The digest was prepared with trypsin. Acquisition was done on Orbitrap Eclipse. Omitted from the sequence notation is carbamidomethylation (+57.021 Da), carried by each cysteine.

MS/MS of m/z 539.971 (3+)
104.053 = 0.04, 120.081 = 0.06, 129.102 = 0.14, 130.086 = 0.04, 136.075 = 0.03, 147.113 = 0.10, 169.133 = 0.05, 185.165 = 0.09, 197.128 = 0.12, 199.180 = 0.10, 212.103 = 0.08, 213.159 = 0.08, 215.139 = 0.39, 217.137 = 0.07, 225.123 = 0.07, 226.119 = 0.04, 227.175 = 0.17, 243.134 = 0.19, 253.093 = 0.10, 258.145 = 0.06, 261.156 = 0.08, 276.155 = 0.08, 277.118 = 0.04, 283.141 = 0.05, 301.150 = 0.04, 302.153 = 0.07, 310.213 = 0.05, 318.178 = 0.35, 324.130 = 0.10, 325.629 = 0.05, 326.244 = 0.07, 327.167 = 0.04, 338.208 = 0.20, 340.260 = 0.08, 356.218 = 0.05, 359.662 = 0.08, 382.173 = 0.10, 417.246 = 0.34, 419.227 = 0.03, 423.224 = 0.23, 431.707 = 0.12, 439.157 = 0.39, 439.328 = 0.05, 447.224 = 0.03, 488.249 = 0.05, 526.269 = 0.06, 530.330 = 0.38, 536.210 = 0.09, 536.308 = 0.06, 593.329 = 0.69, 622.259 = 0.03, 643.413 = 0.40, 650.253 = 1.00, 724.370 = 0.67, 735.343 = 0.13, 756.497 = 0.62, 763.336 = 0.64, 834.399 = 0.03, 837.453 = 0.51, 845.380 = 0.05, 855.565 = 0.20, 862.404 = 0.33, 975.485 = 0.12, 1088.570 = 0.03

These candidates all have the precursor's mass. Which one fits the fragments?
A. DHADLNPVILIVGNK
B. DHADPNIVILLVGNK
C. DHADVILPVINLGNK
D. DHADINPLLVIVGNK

Option: B; peptide: DHADPNIVILLVGNK.

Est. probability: 0.99
Annotation:
- y1, 147.113
- y2, 261.156
- y3, 318.178
- y4, 417.246
- y5, 530.330
- y6, 643.413
- y7, 756.497
- y8, 855.565
- b2, 253.093
- b3, 324.130
- b4, 439.157
- b5, 536.210
- b6, 650.253
- b6 2+, 325.629
- b7, 763.336
- b7 2+, 382.173
- b8, 862.404
- b8 2+, 431.707
- b9, 975.485
- b9 2+, 488.249
- b10, 1088.570
- y1-H2O, 129.102
- y1-NH3, 130.086
- y3-NH3, 301.150
- b8-NH3, 845.380
- a6, 622.259
- a7, 735.343
- internal IV-CO, 185.165
- internal IL-CO, 199.180
- internal PN, 212.103
- internal IV, 213.159
- internal IL, 227.175
- internal IVI, 326.244
- internal ILL, 340.260
- internal IVIL, 439.328
Probably mixed in: ELLMGIFEK, charge 2, m/z 540.29; its peaks: b2 243.134, y2 276.155, b3 356.218, y3 423.224, y4 536.308, y5 593.329, y6 724.370, y7 837.453